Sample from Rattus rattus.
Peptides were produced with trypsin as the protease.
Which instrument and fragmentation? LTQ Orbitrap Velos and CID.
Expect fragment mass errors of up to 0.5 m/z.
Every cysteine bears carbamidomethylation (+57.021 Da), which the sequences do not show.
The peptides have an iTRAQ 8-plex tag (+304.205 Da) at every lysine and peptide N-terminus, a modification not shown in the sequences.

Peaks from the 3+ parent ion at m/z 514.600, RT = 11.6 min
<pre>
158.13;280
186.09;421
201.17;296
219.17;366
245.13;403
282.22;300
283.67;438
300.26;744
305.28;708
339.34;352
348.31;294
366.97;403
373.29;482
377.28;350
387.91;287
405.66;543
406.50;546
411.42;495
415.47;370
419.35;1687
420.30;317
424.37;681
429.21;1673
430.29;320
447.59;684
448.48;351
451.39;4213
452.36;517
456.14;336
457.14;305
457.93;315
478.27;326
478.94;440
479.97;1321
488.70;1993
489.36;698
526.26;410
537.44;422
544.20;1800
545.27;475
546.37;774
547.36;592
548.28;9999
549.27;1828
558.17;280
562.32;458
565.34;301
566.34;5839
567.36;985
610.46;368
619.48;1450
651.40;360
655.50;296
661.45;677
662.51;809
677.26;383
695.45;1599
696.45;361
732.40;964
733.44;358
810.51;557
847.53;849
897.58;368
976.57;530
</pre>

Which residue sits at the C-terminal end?
Lysine (K)

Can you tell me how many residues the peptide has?
8 residues long.

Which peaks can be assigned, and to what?
419.35 = b1; 420.30 = b1 iso1; 424.37 = b5^2; 451.39 = y1; 452.36 = y1 iso1; 479.97 = b6-H2O^2; 488.70 = b6^2; 546.37 = b7^2; 548.28 = b2; 549.27 = b2 iso1; 562.32 = y7^2; 566.34 = y2; 567.36 = y2 iso1; 695.45 = y3; 696.45 = y3 iso1; 732.40 = b4; 733.44 = b4 iso1; 810.51 = y4; 847.53 = b5; 897.58 = y5

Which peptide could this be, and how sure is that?
NEPSDEDK
Assignment confidence: 99%

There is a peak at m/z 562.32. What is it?
At m/z 562.32 the ion is y7^2, which denotes the last 7 residues (EPSDEDK), charge 2+.

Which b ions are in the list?
b1, b2, b4, b5, b6 and b7.

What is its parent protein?
Heme-binding protein 2 (Hebp2, A6JPA3, Rattus norvegicus), residues 196 to 203.

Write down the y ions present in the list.
y1, y2, y3, y4, y5 and y7.